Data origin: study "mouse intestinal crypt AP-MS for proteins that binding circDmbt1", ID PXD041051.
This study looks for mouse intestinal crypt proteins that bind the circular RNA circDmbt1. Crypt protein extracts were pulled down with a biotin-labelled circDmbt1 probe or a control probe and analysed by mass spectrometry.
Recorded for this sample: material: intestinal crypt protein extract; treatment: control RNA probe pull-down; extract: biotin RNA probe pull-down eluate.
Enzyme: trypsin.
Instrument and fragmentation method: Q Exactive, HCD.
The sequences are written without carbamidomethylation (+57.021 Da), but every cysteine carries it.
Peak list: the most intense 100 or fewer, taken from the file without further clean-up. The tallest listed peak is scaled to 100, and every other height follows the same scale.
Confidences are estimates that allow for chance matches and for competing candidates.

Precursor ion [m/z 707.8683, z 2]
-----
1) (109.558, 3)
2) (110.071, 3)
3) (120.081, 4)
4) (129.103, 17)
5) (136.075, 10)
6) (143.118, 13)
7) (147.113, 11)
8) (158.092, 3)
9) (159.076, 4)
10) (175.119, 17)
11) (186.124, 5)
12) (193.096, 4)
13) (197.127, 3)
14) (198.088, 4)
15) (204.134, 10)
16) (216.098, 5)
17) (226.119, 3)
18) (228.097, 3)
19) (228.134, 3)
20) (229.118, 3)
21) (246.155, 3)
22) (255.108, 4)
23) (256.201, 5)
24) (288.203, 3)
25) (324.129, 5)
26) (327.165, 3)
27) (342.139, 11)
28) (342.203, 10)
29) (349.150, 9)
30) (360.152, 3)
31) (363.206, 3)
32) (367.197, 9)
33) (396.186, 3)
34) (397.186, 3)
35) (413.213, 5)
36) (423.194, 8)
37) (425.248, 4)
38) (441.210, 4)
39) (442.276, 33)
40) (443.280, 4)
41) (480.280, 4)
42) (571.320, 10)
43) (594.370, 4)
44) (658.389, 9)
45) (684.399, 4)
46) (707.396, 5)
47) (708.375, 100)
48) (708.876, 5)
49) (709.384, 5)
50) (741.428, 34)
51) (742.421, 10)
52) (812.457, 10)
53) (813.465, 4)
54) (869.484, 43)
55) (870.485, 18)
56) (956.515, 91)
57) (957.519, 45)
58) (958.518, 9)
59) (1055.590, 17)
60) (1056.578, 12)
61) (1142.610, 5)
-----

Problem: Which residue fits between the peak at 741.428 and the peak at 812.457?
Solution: Observed difference: 71.029. Matching residue: alanine (A). Residue mass: 71.037.

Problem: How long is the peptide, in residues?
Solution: Peptide length = 16 residues.

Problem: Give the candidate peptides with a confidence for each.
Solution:
1. GGTGSVSGAGLEPVAR	99%

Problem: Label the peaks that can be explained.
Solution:
y_1-NH3+: 158.092
int GT: 159.076
y_1+: 175.119
int PV: 197.127
b_3-H2O+: 198.088
b_3+: 216.098
y_2+: 246.155
b_4-H2O+: 255.108
b_5-H2O+: 342.139
b_5+: 360.152
y_4-NH3+: 425.248
b_6-H2O+: 441.210
y_4+: 442.276
y_4+ isotope: 443.280
y_5+: 571.320
y_6+: 684.399
y_7+: 741.428
y_8+: 812.457
y_8+ isotope: 813.465
y_9+: 869.484
y_9+ isotope: 870.485
y_10+: 956.515
y_10+ isotope: 957.519
y_10+ 2nd isotope: 958.518
y_11+: 1055.590
y_12+: 1142.610

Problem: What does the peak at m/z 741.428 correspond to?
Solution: m/z 741.428 represents y_7+, namely the last 7 residues (GLEPVAR), charge 1+.

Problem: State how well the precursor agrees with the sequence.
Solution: Calculation gives m/z 707.8679, hence an error of +0.6 ppm.

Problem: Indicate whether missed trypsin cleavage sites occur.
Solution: Missed sites: 0.

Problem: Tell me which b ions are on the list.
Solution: b3 and b5.